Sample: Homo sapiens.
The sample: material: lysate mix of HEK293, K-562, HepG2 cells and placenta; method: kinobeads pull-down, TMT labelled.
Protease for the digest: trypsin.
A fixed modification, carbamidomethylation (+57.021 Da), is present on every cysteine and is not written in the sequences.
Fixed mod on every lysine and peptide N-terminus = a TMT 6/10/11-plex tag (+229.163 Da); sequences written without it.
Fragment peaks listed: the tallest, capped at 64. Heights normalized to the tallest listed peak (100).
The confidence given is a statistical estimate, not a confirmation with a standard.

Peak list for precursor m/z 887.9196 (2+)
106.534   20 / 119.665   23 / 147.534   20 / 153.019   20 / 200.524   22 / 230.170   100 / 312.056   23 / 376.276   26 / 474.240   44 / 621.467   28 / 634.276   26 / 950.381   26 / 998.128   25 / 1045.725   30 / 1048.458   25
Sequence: EDCNAMAFCAK (confidence 0.85); else something unlisted (confidence 0.15)
Chemical formula: C68[13C]8H121N17[15N]2O23S3; Monoisotopic mass: 1773.8254 Da; Mass error: -0.4 ppm; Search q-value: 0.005; Precursor neutral mass: 1773.825 Da; Order not shown by the fragments: E1-D2, N4-M6, A7-A10
Ions assigned: 230.170 [cleaved tag], 376.276 [y1], 474.240 [b2], 634.276 [b3], 950.381 [b6]